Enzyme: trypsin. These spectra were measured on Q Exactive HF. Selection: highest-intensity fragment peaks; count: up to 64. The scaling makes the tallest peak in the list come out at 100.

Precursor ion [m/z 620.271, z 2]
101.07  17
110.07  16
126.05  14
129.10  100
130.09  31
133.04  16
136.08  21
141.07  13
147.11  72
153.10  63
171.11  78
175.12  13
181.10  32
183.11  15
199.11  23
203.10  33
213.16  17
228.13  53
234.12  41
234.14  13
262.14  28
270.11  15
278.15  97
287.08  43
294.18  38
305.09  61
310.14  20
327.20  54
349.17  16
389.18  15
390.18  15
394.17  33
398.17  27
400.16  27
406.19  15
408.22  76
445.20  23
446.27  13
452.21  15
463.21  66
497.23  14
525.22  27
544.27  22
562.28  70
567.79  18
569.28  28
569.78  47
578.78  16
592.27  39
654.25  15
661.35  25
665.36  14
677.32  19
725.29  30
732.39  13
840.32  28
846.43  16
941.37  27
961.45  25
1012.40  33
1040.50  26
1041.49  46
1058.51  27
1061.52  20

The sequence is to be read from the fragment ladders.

The precursor has m/z 620.271 and charge 2+, which gives a neutral mass of 1238.527 Da.

y ions, from the C-terminus, starting at water plus a proton (19.018):
y1 147.11: +128.09 = K
y2 234.14: +87.03 = S
y3 394.17: +160.03 = C(+57.02)
y4 525.22: +131.05 = M
y5 654.25: +129.03 = E
y6 725.29: +71.04 = A
y7 840.32: +115.03 = D
y8 941.37: +101.05 = T
y9 1012.40: +71.03 = A
Gap between the last y ion and the whole peptide (MH+): 227.13 = a mass that would fit A + R, or L/I + N, or Q + V

Sequence with mass gaps: (227.13 Da)ATDAEMC(cam)SK.

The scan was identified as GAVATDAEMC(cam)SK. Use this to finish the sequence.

The gap of 227.13 is GAV, calculated 227.127.
Total: 1238.527 Da calculated, 1238.527 Da from the precursor.

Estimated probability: 99%
Labelled peaks:
a2: 101.07
y1-H2O: 129.10
y1-NH3: 130.09
imm C(cam): 133.04
y1: 147.11
b3: 228.13
y2: 234.14
y3: 394.17
b6-H2O: 497.23
y4: 525.22
y5: 654.25
y6: 725.29
y7: 840.32
y8: 941.37
y9: 1012.40